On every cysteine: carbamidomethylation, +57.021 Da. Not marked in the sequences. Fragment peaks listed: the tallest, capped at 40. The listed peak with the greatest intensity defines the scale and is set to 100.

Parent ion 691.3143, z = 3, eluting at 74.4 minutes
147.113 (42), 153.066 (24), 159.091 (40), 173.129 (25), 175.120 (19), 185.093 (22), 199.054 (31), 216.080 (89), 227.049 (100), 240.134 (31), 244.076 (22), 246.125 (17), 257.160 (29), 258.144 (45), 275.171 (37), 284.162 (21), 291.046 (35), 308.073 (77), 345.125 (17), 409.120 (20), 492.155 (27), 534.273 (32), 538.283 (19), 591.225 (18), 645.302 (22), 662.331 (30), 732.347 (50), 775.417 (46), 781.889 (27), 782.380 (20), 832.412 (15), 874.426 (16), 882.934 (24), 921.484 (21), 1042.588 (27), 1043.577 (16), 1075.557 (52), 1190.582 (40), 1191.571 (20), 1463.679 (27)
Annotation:
ion	m/z
y1	147.113
y2	275.171
y4	534.273
y5	662.331
y6	775.417
y9	1075.557
y9(2+)	538.283
y10	1190.582
y12	1463.679
y12(2+)	732.347
y13(2+)	781.889
y14(2+)	832.412
y15(2+)	882.934
b2	308.073
b3	409.120
y2-H2O	257.160
y2-NH3	258.144
y5-NH3	645.302
y15-NH3(2+)	874.426
b2-CH4SO	244.076
b3-CH4SO	345.125
b4-H2O	492.155
b5-H2O	591.225
immonium W	159.091
Candidate: CM[Oxidation]TTVSWDGDKLQCVQK, 99%
Chemical formula: C85H138N24O30S3; Cleavages seen: 11 of 16; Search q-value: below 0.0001; Protein match: Retinol-binding protein 1 (Rbp1, P02696)

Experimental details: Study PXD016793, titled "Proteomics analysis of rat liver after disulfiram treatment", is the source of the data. The sample was prepared from Rattus norvegicus. Sample conditions: strain: Sprague-Dawley; material: liver; treatment: none (standard diet alone); dose: 0 mg/kg body weight; medium: standard diet; time: 12 weeks. Proteolysis was carried out with trypsin. Tandem mass spectra were obtained on Q Exactive by means of HCD fragmentation.